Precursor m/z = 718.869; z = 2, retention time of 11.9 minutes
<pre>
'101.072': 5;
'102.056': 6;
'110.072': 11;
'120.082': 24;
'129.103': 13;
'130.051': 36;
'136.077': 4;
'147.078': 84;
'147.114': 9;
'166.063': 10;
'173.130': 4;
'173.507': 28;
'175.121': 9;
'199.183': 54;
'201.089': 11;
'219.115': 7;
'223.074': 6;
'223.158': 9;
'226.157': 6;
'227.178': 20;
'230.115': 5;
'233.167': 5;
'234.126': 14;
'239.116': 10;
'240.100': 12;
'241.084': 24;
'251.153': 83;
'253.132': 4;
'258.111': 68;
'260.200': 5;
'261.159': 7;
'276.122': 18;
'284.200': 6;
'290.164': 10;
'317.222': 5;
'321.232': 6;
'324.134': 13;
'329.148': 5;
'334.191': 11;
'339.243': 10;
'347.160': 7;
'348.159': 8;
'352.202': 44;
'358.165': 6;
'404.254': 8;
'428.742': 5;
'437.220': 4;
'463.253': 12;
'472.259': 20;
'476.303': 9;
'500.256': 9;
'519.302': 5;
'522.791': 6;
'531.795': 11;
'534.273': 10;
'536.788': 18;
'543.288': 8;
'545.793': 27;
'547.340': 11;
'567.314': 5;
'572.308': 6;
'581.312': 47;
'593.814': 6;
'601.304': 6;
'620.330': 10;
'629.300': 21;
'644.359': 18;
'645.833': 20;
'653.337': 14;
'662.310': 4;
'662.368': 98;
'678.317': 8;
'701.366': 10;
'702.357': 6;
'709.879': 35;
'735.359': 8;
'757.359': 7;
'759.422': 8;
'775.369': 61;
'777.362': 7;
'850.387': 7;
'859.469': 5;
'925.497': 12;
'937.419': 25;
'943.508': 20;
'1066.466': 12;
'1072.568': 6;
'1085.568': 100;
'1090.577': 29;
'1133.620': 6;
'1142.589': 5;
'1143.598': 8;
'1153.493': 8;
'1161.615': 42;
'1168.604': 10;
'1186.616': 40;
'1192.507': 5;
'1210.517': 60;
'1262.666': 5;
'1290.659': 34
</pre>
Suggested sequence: KPIHADPPSFAEQ
Confidence: 0.99
Modifications: none
Chemical formula: C65H97N17O20
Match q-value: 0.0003
Source protein: ATP synthase subunit beta, mitochondrial (ATP2, P00830)
Precursor neutral mass: 1435.723 Da
Specificity: one end was not made by the enzyme
Labelled peaks: 101.072 (Q immonium); 102.056 (E immonium); 110.072 (H immonium); 120.082 (F immonium); 130.051 (y_1-NH3); 147.078 (y_1); 201.089 (internal AE); 219.115 (internal FA); 223.158 (internal IH-CO); 226.157 (b_2); 251.153 (internal IH); 258.111 (y_2-H2O); 276.122 (y_2); 321.232 (b_3-H2O); 324.134 (internal HAD); 329.148 (y_3-H2O); 339.243 (b_3); 347.160 (y_3); 348.159 (internal FAE); 428.742 (b_8^2); 437.220 (internal IHAD); 463.253 (b_9-H2O^2); 472.259 (b_9^2); 476.303 (b_4); 500.256 (internal PPSFA); 534.273 (internal PIHAD); 536.788 (b_10-H2O^2); 545.793 (b_10^2); 547.340 (b_5); 572.308 (b_11-H2O^2); 581.312 (b_11^2); 629.300 (internal PPSFAE); 644.359 (b_6-H2O); 645.833 (b_12^2); 662.368 (b_6); 678.317 (y_6); 757.359 (y_7-H2O); 759.422 (b_7); 775.369 (y_7); 925.497 (b_9-H2O); 943.508 (b_9); 1072.568 (b_10-H2O); 1090.577 (b_10); 1133.620 (a_11); 1143.598 (b_11-H2O); 1161.615 (b_11); 1262.666 (a_12); 1290.659 (b_12)

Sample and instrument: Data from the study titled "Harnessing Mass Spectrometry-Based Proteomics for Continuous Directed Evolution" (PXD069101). The sample was prepared from Saccharomyces cerevisiae. Yeast OrthoRep populations carrying the Arabidopsis methionine synthases AtMS1 or AtMS2 were continuously evolved under rising selenomethionine in methionine-free medium. Label-free untargeted proteomics compared evolved with unevolved (starter) populations of each enzyme to assess target enzyme abundance and host methionine metabolic adaptation. Peptides were generated by digestion with trypsin. Acquired with HCD fragmentation.